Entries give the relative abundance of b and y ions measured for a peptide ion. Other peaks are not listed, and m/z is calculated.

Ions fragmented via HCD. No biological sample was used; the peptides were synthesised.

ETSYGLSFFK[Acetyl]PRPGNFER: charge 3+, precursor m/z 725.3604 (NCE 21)
```text
  mass_to_charge 762.391; intensity 100; assignment y12++
  mass_to_charge 847.444; intensity 86; assignment y14++
  mass_to_charge 718.875; intensity 31; assignment y11++
  mass_to_charge 972.501; intensity 28; assignment y8
  mass_to_charge 645.341; intensity 21; assignment y10++
  mass_to_charge 818.933; intensity 21; assignment y13++
  mass_to_charge 928.976; intensity 16; assignment y15++
  mass_to_charge 486.754; intensity 15; assignment y8++
  mass_to_charge 571.807; intensity 13; assignment y9++
  mass_to_charge 231.098; intensity 7; assignment b2
  mass_to_charge 318.130; intensity 4; assignment b3
  mass_to_charge 175.119; intensity 1; assignment y1
  mass_to_charge 651.298; intensity 1; assignment b6
```

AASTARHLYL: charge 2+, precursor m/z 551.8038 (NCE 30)
```text
  mass_to_charge 404.725; intensity 100; assignment b8++
  mass_to_charge 486.257; intensity 74; assignment b9++
  mass_to_charge 695.358; intensity 66; assignment b7
  mass_to_charge 808.442; intensity 66; assignment b8
  mass_to_charge 295.165; intensity 56; assignment y2
  mass_to_charge 960.526; intensity 48; assignment y8
  mass_to_charge 348.183; intensity 42; assignment b7++
  mass_to_charge 480.767; intensity 42; assignment y8++
  mass_to_charge 143.081; intensity 27; assignment b2
  mass_to_charge 516.285; intensity 23; assignment y9++
  mass_to_charge 772.446; intensity 20; assignment y6
  mass_to_charge 873.494; intensity 17; assignment y7
  mass_to_charge 558.299; intensity 13; assignment b6
  mass_to_charge 132.102; intensity 9; assignment y1
  mass_to_charge 701.409; intensity 8; assignment y5
  mass_to_charge 230.114; intensity 7; assignment b3
  mass_to_charge 437.251; intensity 6; assignment y7++
  mass_to_charge 545.308; intensity 4; assignment y4
  mass_to_charge 1031.563; intensity 4; assignment y9
```

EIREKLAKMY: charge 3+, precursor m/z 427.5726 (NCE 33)
```text
  mass_to_charge 182.081; intensity 100; assignment y1
  mass_to_charge 512.254; intensity 45; assignment y4
  mass_to_charge 656.373; intensity 44; assignment b5
  mass_to_charge 484.798; intensity 35; assignment b8++
  mass_to_charge 313.122; intensity 31; assignment y2
  mass_to_charge 550.318; intensity 31; assignment b9++
  mass_to_charge 840.494; intensity 25; assignment b7
  mass_to_charge 441.217; intensity 23; assignment y3
  mass_to_charge 385.232; intensity 16; assignment b6++
  mass_to_charge 399.235; intensity 14; assignment b3
  mass_to_charge 528.278; intensity 12; assignment b4
  mass_to_charge 420.751; intensity 11; assignment b7++
  mass_to_charge 625.338; intensity 11; assignment y5
  mass_to_charge 769.457; intensity 11; assignment b6
  mass_to_charge 313.173; intensity 10; assignment y5++
  mass_to_charge 519.792; intensity 9; assignment y8++
  mass_to_charge 576.334; intensity 9; assignment y9++
  mass_to_charge 243.134; intensity 5; assignment b2
  mass_to_charge 377.220; intensity 4; assignment y6++
  mass_to_charge 441.741; intensity 3; assignment y7++
```

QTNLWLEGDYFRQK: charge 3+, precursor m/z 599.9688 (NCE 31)
```text
  mass_to_charge 578.293; intensity 100; assignment y9++
  mass_to_charge 671.333; intensity 100; assignment y10++
  mass_to_charge 913.453; intensity 62; assignment y7
  mass_to_charge 1042.495; intensity 58; assignment y8
  mass_to_charge 521.751; intensity 50; assignment y8++
  mass_to_charge 457.230; intensity 47; assignment y7++
  mass_to_charge 741.404; intensity 30; assignment y5
  mass_to_charge 371.206; intensity 25; assignment y5++
  mass_to_charge 1155.579; intensity 22; assignment y9
  mass_to_charge 784.896; intensity 21; assignment y12++
  mass_to_charge 727.875; intensity 19; assignment y11++
  mass_to_charge 230.114; intensity 12; assignment b2
  mass_to_charge 431.272; intensity 11; assignment y3
  mass_to_charge 835.420; intensity 11; assignment y13++
  mass_to_charge 856.431; intensity 11; assignment y6
  mass_to_charge 147.113; intensity 8; assignment y1
  mass_to_charge 428.719; intensity 6; assignment y6++
  mass_to_charge 1341.659; intensity 6; assignment y10
  mass_to_charge 643.320; intensity 5; assignment b5
  mass_to_charge 289.674; intensity 4; assignment y4++
  mass_to_charge 344.156; intensity 4; assignment b3
  mass_to_charge 826.397; intensity 4; assignment b13++
  mass_to_charge 275.171; intensity 3; assignment y2
  mass_to_charge 756.404; intensity 3; assignment b6
  mass_to_charge 216.140; intensity 1; assignment y3++
```

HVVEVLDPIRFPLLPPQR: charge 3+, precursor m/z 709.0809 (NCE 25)
```text
  mass_to_charge 945.054; intensity 100; assignment y16++
  mass_to_charge 667.409; intensity 88; assignment y11++
  mass_to_charge 237.135; intensity 53; assignment b2
  mass_to_charge 792.425; intensity 29; assignment b7
  mass_to_charge 895.520; intensity 18; assignment y15++
  mass_to_charge 994.588; intensity 16; assignment y17++
  mass_to_charge 336.203; intensity 7; assignment b3
  mass_to_charge 781.464; intensity 7; assignment y13++
  mass_to_charge 830.998; intensity 7; assignment y14++
  mass_to_charge 564.314; intensity 6; assignment b5
  mass_to_charge 724.922; intensity 6; assignment y12++
  mass_to_charge 465.246; intensity 4; assignment b4
  mass_to_charge 677.398; intensity 4; assignment b6
  mass_to_charge 497.283; intensity 3; assignment y4
  mass_to_charge 814.980; intensity 3; assignment b14++
  mass_to_charge 175.119; intensity 2; assignment y1
  mass_to_charge 579.835; intensity 2; assignment b10++
  mass_to_charge 653.369; intensity 2; assignment b11++
  mass_to_charge 820.504; intensity 2; assignment y7
  mass_to_charge 758.438; intensity 1; assignment b13++
```

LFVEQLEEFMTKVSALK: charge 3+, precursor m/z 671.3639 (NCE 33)
```text
  mass_to_charge 261.160; intensity 100; assignment b2
  mass_to_charge 1024.586; intensity 32; assignment y9
  mass_to_charge 1282.671; intensity 32; assignment y11
  mass_to_charge 746.477; intensity 31; assignment y7
  mass_to_charge 1153.629; intensity 31; assignment y10
  mass_to_charge 826.932; intensity 30; assignment y14++
  mass_to_charge 877.518; intensity 30; assignment y8
  mass_to_charge 147.113; intensity 26; assignment y1
  mass_to_charge 876.466; intensity 26; assignment y15++
  mass_to_charge 418.266; intensity 21; assignment y4
  mass_to_charge 1395.755; intensity 20; assignment y12
  mass_to_charge 698.381; intensity 17; assignment y12++
  mass_to_charge 260.197; intensity 16; assignment y2
  mass_to_charge 762.411; intensity 16; assignment y13++
  mass_to_charge 645.429; intensity 14; assignment y6
  mass_to_charge 517.334; intensity 13; assignment y5
  mass_to_charge 360.228; intensity 10; assignment b3
  mass_to_charge 641.839; intensity 10; assignment y11++
  mass_to_charge 512.797; intensity 6; assignment y9++
  mass_to_charge 577.318; intensity 5; assignment y10++
  mass_to_charge 950.000; intensity 5; assignment y16++
  mass_to_charge 331.234; intensity 4; assignment y3
```

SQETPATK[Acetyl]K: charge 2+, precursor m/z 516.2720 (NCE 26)
```text
  mass_to_charge 586.356; intensity 100; assignment y5
  mass_to_charge 816.446; intensity 99; assignment y7
  mass_to_charge 216.098; intensity 90; assignment b2
  mass_to_charge 687.404; intensity 46; assignment y6
  mass_to_charge 345.140; intensity 24; assignment b3
  mass_to_charge 446.188; intensity 20; assignment b4
  mass_to_charge 147.113; intensity 9; assignment y1
  mass_to_charge 317.218; intensity 7; assignment y2
  mass_to_charge 418.266; intensity 7; assignment y3
  mass_to_charge 472.756; intensity 5; assignment y8++
  mass_to_charge 293.682; intensity 4; assignment y5++
  mass_to_charge 489.303; intensity 2; assignment y4
  mass_to_charge 344.205; intensity 1; assignment y6++
  mass_to_charge 408.727; intensity 1; assignment y7++
```

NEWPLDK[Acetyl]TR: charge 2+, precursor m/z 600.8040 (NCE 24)
```text
  mass_to_charge 771.436; intensity 100; assignment y6
  mass_to_charge 430.172; intensity 34; assignment b3
  mass_to_charge 479.261; intensity 30; assignment y7++
  mass_to_charge 244.093; intensity 29; assignment b2
  mass_to_charge 957.515; intensity 18; assignment y7
  mass_to_charge 386.222; intensity 8; assignment y6++
  mass_to_charge 561.299; intensity 3; assignment y4
  mass_to_charge 674.383; intensity 3; assignment y5
  mass_to_charge 446.272; intensity 2; assignment y3
  mass_to_charge 175.119; intensity 1; assignment y1
  mass_to_charge 276.167; intensity 1; assignment y2
  mass_to_charge 527.225; intensity 1; assignment b4
```

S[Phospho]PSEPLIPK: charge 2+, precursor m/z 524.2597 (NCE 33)
```text
  mass_to_charge 244.166; intensity 100; assignment y2
  mass_to_charge 147.113; intensity 30; assignment y1
  mass_to_charge 567.386; intensity 23; assignment y5
  mass_to_charge 440.761; intensity 9; assignment y8++
  mass_to_charge 696.429; intensity 7; assignment y6
  mass_to_charge 783.461; intensity 6; assignment y7
  mass_to_charge 357.250; intensity 5; assignment y3
  mass_to_charge 265.058; intensity 4; assignment b2
  mass_to_charge 284.197; intensity 3; assignment y5++
  mass_to_charge 481.133; intensity 1; assignment b4
```

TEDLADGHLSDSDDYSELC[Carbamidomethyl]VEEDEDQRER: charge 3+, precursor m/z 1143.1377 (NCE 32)
```text
  mass_to_charge 1137.459; intensity 100; assignment y18++
  mass_to_charge 1238.488; intensity 95; assignment y20++
  mass_to_charge 346.124; intensity 67; assignment b3
  mass_to_charge 1295.030; intensity 60; assignment y21++
  mass_to_charge 978.916; intensity 58; assignment y15++
  mass_to_charge 294.664; intensity 48; assignment y4++
  mass_to_charge 416.699; intensity 38; assignment y6++
  mass_to_charge 839.353; intensity 35; assignment b8
  mass_to_charge 1392.070; intensity 35; assignment y23++
  mass_to_charge 588.321; intensity 30; assignment y4
  mass_to_charge 1036.429; intensity 30; assignment y16++
  mass_to_charge 789.347; intensity 22; assignment y12++
  mass_to_charge 1449.584; intensity 22; assignment y24++
  mass_to_charge 231.098; intensity 20; assignment b2
  mass_to_charge 952.437; intensity 20; assignment b9
  mass_to_charge 1194.972; intensity 20; assignment y19++
  mass_to_charge 1363.560; intensity 18; assignment y22++
  mass_to_charge 1485.102; intensity 15; assignment y25++
  mass_to_charge 175.119; intensity 12; assignment y1
  mass_to_charge 474.212; intensity 12; assignment y7++
  mass_to_charge 603.255; intensity 12; assignment y9++
  mass_to_charge 732.805; intensity 12; assignment y11++
  mass_to_charge 459.209; intensity 10; assignment b4
  mass_to_charge 538.734; intensity 10; assignment y8++
  mass_to_charge 832.391; intensity 10; assignment y6
  mass_to_charge 1154.496; intensity 10; assignment b11
  mass_to_charge 352.178; intensity 8; assignment y5++
  mass_to_charge 652.789; intensity 8; assignment y10++
  mass_to_charge 853.868; intensity 8; assignment y13++
  mass_to_charge 897.384; intensity 8; assignment y14++
  mass_to_charge 1471.582; intensity 8; assignment b14
  mass_to_charge 304.162; intensity 5; assignment y2
  mass_to_charge 530.246; intensity 5; assignment b5
  mass_to_charge 645.273; intensity 5; assignment b6
  mass_to_charge 703.348; intensity 5; assignment y5
  mass_to_charge 947.418; intensity 5; assignment y7
  mass_to_charge 1039.469; intensity 5; assignment b10
  mass_to_charge 1093.943; intensity 5; assignment y17++
  mass_to_charge 1356.555; intensity 5; assignment b13
  mass_to_charge 702.294; intensity 2; assignment b7
  mass_to_charge 1076.460; intensity 2; assignment y8
  mass_to_charge 1599.158; intensity 2; assignment y27++
```

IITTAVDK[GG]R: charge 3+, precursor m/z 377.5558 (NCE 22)
```text
  mass_to_charge 532.284; intensity 100; assignment y3
  mass_to_charge 702.389; intensity 90; assignment y5
  mass_to_charge 631.352; intensity 63; assignment y4
  mass_to_charge 452.746; intensity 58; assignment y7++
  mass_to_charge 227.175; intensity 41; assignment b2
  mass_to_charge 175.119; intensity 40; assignment y1
  mass_to_charge 417.257; intensity 30; assignment y2
  mass_to_charge 509.288; intensity 26; assignment y8++
  mass_to_charge 402.222; intensity 21; assignment y6++
  mass_to_charge 803.437; intensity 20; assignment y6
  mass_to_charge 500.308; intensity 17; assignment b5
  mass_to_charge 351.698; intensity 16; assignment y5++
  mass_to_charge 316.180; intensity 8; assignment y4++
```